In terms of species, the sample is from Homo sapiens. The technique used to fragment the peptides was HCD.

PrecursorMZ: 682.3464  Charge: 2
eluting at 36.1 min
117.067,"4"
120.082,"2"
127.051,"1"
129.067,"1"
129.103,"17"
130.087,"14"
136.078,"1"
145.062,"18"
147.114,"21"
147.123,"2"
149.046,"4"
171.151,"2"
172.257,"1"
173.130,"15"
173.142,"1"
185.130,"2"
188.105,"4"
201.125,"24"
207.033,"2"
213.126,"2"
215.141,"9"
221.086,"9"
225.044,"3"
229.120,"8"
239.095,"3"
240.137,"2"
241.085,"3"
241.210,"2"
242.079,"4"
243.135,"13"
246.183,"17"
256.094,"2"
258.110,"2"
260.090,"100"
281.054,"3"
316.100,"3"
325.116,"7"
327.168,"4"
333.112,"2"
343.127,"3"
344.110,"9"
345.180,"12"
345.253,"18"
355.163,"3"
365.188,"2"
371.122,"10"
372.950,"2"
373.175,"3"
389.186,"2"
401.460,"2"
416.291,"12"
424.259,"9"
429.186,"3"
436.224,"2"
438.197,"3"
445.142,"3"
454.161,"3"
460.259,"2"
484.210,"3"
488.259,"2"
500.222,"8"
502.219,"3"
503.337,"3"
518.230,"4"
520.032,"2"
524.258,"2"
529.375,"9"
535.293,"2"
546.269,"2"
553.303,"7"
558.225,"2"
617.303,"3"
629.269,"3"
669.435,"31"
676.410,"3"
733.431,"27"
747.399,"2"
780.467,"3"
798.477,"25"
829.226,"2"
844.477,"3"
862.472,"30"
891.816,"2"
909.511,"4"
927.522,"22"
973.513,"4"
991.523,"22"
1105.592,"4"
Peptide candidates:
  SGDLEEGM[+15.9949]LAVVK (99%)
Mods: oxidation on M8
Calculated monoisotopic mass: 1362.6701 Da
Mass error: +6.0 ppm
Cleavages seen: 11 of 12
Protein: Annexin A11 (ANXA11, P50995)
Location: 415-427
Marked peaks:
a2	117.07
b2-H2O	127.05
y1-H2O	129.10
y1-NH3	130.09
b2	145.06
y1	147.11
internal-LA	185.13
internal-DL-CO	201.13
internal-LE-CO	215.14
internal-DL	229.12
b3-H2O	242.08
internal-LE	243.14
y2	246.18
b3	260.09
a4	345.18
y3	345.25
b4-H2O	355.16
b4	373.18
internal-GM[+15.9949]LA	389.19
y4	416.29
b5-H2O	484.21
b5	502.22
y5	529.38
y7-CH4SO	669.44
y6	676.41
y7	733.43
y8-CH4SO	798.48
y8-H2O	844.48
y8	862.47
y9-CH4SO	927.52
y9-H2O	973.51
y9	991.52